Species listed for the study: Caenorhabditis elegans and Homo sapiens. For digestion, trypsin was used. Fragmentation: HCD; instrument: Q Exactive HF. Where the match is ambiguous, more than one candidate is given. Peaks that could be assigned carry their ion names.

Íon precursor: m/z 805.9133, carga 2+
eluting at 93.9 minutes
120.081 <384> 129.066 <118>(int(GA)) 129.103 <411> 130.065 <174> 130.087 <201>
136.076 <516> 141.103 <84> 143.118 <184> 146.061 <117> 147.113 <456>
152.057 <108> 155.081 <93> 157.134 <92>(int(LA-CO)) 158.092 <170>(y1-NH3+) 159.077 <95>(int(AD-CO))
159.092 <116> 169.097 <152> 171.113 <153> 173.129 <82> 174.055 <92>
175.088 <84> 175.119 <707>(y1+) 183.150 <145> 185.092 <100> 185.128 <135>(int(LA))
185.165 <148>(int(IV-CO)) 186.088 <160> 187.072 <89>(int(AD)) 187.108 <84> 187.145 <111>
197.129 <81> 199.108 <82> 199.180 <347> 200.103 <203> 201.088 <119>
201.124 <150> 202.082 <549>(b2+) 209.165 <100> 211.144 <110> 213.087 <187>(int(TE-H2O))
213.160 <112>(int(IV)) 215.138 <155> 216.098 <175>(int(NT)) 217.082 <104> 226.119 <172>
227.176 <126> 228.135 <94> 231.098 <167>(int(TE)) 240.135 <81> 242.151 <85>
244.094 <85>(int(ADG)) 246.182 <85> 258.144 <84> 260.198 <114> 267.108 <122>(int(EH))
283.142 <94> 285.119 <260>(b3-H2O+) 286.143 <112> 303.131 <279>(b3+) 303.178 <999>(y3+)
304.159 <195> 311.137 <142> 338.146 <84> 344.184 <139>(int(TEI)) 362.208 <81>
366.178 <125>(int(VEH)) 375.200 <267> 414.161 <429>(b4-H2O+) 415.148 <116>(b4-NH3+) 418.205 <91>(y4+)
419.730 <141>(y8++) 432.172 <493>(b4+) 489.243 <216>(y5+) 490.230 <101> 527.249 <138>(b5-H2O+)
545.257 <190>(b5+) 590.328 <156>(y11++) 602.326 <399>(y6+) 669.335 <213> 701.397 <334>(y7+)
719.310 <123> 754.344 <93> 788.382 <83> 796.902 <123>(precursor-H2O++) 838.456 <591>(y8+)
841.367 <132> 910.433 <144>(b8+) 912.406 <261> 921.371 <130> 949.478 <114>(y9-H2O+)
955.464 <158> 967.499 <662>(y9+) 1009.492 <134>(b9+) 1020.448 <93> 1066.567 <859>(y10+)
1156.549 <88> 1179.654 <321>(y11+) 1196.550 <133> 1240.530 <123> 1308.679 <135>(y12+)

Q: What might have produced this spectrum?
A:
1. SNTEIVEHVLADGAR: 99%

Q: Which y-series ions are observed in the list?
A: y1, y3, y4, y5, y6, y7, y8, y9, y10, y11 and y12.

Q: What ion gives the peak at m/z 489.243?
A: Ion y5+ is the peak at m/z 489.243: the last 5 residues (ADGAR), charge 1+.